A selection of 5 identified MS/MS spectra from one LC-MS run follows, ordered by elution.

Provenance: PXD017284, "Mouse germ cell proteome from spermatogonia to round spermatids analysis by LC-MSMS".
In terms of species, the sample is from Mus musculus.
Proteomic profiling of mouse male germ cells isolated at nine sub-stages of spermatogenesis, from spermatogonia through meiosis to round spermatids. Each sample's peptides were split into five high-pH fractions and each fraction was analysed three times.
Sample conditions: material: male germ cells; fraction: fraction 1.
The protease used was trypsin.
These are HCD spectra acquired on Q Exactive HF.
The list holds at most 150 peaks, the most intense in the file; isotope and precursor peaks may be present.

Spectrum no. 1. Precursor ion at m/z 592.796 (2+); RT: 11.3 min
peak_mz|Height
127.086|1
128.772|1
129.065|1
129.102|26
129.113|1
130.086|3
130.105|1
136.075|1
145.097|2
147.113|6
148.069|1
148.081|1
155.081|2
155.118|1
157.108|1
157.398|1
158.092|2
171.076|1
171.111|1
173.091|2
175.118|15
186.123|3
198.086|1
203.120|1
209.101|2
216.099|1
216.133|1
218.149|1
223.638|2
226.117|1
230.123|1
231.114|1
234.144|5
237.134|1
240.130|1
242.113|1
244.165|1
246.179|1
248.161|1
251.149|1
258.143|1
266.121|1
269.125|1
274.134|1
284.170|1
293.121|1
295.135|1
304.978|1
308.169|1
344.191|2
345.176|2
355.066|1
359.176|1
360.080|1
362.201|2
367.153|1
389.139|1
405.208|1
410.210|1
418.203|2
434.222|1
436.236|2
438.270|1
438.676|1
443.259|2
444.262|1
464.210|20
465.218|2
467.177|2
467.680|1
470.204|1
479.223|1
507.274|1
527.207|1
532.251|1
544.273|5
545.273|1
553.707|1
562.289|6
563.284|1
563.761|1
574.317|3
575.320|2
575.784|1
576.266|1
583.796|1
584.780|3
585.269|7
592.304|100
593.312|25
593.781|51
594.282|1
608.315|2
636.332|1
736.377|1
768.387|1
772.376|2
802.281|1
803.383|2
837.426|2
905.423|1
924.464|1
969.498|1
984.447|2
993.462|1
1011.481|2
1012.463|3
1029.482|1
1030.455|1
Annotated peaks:
mz,ion
147.113,y1 +K
248.161,y2 +T
436.236,y4 +ST
507.274,y5 +A
608.315,y6 +T
736.377,y7 +Q
837.426,y8 +T
924.464,y9 +S
1011.481,y10 +S
173.091,b2 +AT
576.266,b6
129.102,y1-H2O
130.086,y1-NH3
410.210,y8-H2O++
993.462,y10-H2O
155.081,b2-H2O
242.113,b3-H2O
145.097,a2
130.105,y1-H2O M+1
Sequence: ATSSTQTASTTK selected as M+1
Confidence in the match: probable, 90%
Could also be: -
Elemental formula: C46H82N14O22 | From protein: Leucine-rich repeat-containing protein 46 (Lrrc46, Q9DAP0) | Protein positions: 269-280 | Stretches of unproven order: A1-T2, S9-T10

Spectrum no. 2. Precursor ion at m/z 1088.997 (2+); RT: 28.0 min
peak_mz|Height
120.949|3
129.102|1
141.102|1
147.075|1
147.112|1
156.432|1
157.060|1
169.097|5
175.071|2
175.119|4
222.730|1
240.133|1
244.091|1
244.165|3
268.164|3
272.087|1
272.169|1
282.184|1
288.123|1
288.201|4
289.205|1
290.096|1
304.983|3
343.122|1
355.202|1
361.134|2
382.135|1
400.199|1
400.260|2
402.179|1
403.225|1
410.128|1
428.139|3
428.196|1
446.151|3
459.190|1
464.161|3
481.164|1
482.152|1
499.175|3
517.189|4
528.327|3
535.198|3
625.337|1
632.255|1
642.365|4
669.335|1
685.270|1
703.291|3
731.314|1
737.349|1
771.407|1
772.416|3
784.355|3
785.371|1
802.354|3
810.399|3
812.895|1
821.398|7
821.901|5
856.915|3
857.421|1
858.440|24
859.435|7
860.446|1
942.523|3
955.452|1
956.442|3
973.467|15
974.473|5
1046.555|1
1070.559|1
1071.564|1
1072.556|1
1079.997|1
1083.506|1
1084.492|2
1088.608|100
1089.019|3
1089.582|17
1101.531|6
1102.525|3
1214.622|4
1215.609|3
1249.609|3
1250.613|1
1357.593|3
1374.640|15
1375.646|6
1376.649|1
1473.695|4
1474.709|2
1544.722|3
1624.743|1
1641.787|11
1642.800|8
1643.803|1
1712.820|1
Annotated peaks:
mz,ion
147.112,y1 +K
244.165,y2 +P
400.260,y3 +R
528.327,y4 +Q
642.365,y5 +N
771.407,y6 +E
858.440,y7 +S
973.467,y8 +N[Deamidated]
1101.531,y9 +Q
1214.622,y10 +L
1374.640,y11 +C[Carbamidomethyl]
1473.695,y12 +V
737.349,y12++
1544.722,y13 +A
1641.787,y14 +P
821.398,y14++
1712.820,y15 +A
856.915,y15++
175.071,b2 +SS
464.161,b5 +SSD
535.198,b6 +A
632.255,b7 +P
703.291,b8 +A
802.354,b9 +V
129.102,y1-H2O
625.337,y5-NH3
955.452,y8-H2O
956.442,y8-NH3
1083.506,y9-H2O
1084.492,y9-NH3
1357.593,y11-NH3
1624.743,y14-NH3
812.895,y14-NH3++
157.060,b2-H2O
244.091,b3-H2O
446.151,b5-H2O
517.189,b6-H2O
685.270,b8-H2O
784.355,b9-H2O
147.075,a2
1079.997,p-NH3++
141.102,int. AP-CO
169.097,int. AP
240.133,int. APA
268.164,int. PAV
272.087,int. SSD-H2O
290.096,int. SSD
361.134,int. SSDA
402.179,int. C[Carbamidomethyl]LQ
428.196,int. PAVC[Carbamidomethyl]
669.335,int. PAVC[Carbamidomethyl]LQ
772.416,y6 M+1
821.901,y14++ M+1
857.421,y15++ M+1
974.473,y8 M+1
1102.525,y9 M+1
1375.646,y11 M+1
1376.649,y11 M+2
1474.709,y12 M+1
1642.800,y14 M+1
1643.803,y14 M+2
Sequence: SSSSDAPAVC[Carbamidomethyl]LQN[Deamidated]SENQRPK selected as M+1
Confidence in the match: probable, 90%
Could also be: -
Elemental formula: C86H142N28O36S | From protein: WD repeat and HMG-box DNA-binding protein 1 (Wdhd1, P59328) | Protein positions: 989-1008 | Stretches of unproven order: S3-D5

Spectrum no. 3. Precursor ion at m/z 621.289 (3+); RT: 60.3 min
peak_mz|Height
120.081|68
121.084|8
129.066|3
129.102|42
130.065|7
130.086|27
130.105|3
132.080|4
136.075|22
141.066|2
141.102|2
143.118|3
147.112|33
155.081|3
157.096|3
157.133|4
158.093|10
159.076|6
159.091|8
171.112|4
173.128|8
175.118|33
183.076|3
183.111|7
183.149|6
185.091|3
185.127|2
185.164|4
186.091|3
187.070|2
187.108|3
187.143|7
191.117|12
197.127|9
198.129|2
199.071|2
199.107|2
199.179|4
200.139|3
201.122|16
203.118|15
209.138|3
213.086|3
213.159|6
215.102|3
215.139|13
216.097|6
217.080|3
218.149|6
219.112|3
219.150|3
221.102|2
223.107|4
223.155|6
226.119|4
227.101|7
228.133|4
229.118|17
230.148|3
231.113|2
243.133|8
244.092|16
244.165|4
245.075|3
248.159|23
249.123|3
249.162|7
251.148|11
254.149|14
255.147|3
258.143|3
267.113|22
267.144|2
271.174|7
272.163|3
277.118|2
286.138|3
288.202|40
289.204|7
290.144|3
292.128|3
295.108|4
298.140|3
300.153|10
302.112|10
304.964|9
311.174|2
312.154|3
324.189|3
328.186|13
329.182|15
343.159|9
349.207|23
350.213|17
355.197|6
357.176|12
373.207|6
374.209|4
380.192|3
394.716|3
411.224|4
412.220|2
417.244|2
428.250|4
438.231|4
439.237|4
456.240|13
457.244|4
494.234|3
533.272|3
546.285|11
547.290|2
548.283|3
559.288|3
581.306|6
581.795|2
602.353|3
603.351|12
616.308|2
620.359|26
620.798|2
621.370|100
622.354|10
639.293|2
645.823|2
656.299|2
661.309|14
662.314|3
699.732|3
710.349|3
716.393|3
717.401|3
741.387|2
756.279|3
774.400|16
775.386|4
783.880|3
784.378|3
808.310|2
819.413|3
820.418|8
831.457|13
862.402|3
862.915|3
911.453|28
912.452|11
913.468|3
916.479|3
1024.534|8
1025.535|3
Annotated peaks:
mz,ion
175.118,y1 +R
288.202,y2 +I
417.244,y3 +E
546.285,y4 +E
661.309,y5 +D
774.400,y6 +L
911.453,y7 +H
456.240,y7++
1024.534,y8 +L
581.306,y9++ +H
645.823,y10++ +E
710.349,y11++ +E
783.880,y12++ +F
295.108,b2 +M[Oxidation]F
158.093,y1-NH3
271.174,y2-NH3
231.113,b2-CH4SO
267.113,a2
380.192,int. EHL
120.081,Imm-F
121.084,Imm-F M+1
289.204,y2 M+1
547.290,y4 M+1
662.314,y5 M+1
784.378,y12++ M+1
912.452,y7 M+1
1025.535,y8 M+1
Sequence: M[Oxidation]FFEEHLHLDEEIR selected as M+1
Confidence in the match: secure, 99%
Could also be: -
Elemental formula: C83H121N21O26S | From protein: Acireductone dioxygenase (Adi1, Q99JT9) | Protein positions: 83-96 | Stretches of unproven order: M1-F2

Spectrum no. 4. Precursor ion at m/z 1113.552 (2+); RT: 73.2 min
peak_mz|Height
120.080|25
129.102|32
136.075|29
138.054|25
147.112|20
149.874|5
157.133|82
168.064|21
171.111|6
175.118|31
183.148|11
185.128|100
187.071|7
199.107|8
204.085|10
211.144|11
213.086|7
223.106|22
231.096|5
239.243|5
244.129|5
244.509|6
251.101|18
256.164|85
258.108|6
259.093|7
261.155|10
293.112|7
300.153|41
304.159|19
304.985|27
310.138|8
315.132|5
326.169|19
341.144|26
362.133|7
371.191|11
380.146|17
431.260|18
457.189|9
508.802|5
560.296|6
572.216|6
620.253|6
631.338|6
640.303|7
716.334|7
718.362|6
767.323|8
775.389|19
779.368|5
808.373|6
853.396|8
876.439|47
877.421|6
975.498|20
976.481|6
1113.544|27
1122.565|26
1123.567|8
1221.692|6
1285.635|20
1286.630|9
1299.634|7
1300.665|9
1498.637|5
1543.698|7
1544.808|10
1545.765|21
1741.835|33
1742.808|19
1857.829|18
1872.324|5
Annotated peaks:
mz,ion
147.112,y1 +K
431.260,y4 +GNI
560.296,y5 +E
631.338,y6 +A
718.362,y7 +S
775.389,y8 +G
876.439,y9 +T
975.498,y10 +V
1122.565,y11 +F
1285.635,y12 +Y
1543.698,y14 +EE
1741.835,y16 +PT
185.128,b2 +AI
256.164,b3 +A
129.102,y1-H2O
976.481,y18-H2O++
157.133,a2
171.111,int. PT-CO
187.071,int. EG
199.107,int. PT
213.086,int. DP
231.096,int. TE
258.108,int. AEG
259.093,int. EE
293.112,int. EY
300.153,int. AID
326.169,int. IDP
457.189,int. PTEE
620.253,int. PTEEY
767.323,int. PTEEYF
120.080,Imm-F
136.075,Imm-Y
1123.567,y11 M+1
1286.630,y12 M+1
Sequence: AIAIDPTEEYFVTGSAEGNIK selected as M+1
Confidence in the match: secure, 98%
Could also be: -
Elemental formula: C99H153N23O35 | From protein: DmX-like protein 1 (Dmxl1, Q6PNC0) | Protein positions: 2919-2939 | Stretches of unproven order: A1-I2, I4-D5, P6-T7, G18-I20

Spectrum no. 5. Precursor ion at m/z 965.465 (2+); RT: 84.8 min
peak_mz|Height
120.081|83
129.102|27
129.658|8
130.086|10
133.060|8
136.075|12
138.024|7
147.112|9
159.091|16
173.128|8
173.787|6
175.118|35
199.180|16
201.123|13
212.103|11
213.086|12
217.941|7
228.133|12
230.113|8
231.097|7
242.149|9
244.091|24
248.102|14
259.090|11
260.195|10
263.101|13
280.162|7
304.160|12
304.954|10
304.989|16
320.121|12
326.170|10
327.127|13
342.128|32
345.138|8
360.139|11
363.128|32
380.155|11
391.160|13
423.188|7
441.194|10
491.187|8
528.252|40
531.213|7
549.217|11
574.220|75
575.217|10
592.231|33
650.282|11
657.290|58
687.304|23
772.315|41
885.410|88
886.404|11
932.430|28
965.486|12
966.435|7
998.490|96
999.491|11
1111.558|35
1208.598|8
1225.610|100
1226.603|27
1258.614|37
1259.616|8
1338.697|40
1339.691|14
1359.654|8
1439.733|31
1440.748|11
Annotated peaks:
mz,ion
175.118,y1 +R
304.160,y2 +E
528.252,y4 +SH
657.290,y5 +E
772.315,y6 +D
885.410,y7 +L
998.490,y8 +I
1111.558,y9 +L
1225.610,y10 +N
1338.697,y11 +I
1439.733,y12 +T
248.102,b2 +[Carbamyl]-GF
363.128,b3 +D
491.187,b4 +Q
592.231,b5 +T
932.430,b8 +INL
1208.598,y10-NH3
574.220,b5-H2O
687.304,b6-H2O
212.103,int. QT-H2O
228.133,int. IN
230.113,int. QT
244.091,int. DQ
263.101,int. FD
327.127,int. DQT-H2O
345.138,int. DQT
391.160,int. FDQ
120.081,Imm-F
999.491,y8 M+1
1226.603,y10 M+1
1339.691,y11 M+1
1440.748,y12 M+1
Sequence: [Carbamyl]-GFDQTINLILDESHER
Confidence in the match: probable, 85%
Could also be: something unlisted (outside chance, 15%)
Elemental formula: C82H128N24O30 | From protein: U6 snRNA-associated Sm-like protein LSm8 (Lsm8, Q6ZWM4) | Protein positions: 29-44 | Stretches of unproven order: G1-F2, S13-H14